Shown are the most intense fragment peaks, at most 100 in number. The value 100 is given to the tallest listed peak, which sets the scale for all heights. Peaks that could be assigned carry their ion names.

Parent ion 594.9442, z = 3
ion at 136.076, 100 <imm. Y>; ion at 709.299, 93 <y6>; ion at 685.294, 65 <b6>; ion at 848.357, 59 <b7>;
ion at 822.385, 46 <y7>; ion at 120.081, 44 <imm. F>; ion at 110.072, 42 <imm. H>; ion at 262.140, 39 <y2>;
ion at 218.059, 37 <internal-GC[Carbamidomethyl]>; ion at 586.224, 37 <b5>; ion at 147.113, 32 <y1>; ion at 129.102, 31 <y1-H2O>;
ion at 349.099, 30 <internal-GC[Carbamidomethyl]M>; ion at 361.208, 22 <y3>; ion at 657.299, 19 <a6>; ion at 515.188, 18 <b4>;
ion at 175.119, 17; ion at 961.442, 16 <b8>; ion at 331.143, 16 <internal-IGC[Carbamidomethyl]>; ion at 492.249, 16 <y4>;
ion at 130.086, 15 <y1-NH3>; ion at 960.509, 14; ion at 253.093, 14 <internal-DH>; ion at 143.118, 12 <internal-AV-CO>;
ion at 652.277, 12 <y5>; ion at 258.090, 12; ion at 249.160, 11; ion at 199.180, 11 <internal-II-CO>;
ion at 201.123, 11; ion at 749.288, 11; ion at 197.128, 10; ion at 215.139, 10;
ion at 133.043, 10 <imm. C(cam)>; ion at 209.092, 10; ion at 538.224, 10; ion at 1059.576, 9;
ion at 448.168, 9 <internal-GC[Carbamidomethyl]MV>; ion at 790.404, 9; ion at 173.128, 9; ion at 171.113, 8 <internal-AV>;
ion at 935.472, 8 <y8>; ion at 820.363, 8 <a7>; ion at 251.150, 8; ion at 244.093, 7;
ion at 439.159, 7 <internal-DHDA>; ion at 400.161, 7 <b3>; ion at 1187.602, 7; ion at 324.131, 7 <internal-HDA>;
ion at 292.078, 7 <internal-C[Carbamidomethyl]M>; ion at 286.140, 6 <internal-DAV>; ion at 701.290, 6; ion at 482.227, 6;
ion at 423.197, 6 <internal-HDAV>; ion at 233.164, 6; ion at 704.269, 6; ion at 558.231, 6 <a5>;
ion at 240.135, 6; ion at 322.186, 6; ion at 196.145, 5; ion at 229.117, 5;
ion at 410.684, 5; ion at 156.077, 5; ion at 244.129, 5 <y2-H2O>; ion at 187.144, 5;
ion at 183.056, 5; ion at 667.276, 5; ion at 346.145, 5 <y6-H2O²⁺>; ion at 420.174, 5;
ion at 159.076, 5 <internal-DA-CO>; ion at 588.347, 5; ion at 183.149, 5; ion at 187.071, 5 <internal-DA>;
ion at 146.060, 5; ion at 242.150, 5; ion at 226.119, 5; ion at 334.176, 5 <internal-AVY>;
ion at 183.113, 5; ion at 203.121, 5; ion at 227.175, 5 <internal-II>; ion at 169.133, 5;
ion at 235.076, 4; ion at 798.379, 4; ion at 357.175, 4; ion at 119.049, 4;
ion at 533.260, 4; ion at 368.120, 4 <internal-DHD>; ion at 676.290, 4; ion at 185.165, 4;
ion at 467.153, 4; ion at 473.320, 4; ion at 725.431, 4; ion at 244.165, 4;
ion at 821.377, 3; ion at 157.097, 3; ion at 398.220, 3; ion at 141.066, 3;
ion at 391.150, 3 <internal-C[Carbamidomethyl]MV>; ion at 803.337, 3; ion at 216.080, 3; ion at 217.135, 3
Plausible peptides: {"FDHDAVYIIGC[Carbamidomethyl]MVDK": "99%"}
Modified residues: carbamidomethylation on C11; Elemental formula: C79H119N19O24S2; Matched intensity: 73%; Backbone bonds with an ion: 12 of 14; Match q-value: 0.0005; Precursor neutral mass: 1781.811 Da; Residues whose order the peaks leave open: F1-H3

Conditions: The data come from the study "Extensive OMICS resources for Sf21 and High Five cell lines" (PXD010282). The study's record names Spodoptera frugiperda and Trichoplusia ni. Sample conditions: strain: Sf21; material: cells; extract: tryptic peptides, high pH reversed-phase prefractionated; method: MaxQuant Andromeda peak list, HCD FTMS. Proteolysis: trypsin. Fragment peaks have been charge-reduced to 1+ wherever their charge could be determined.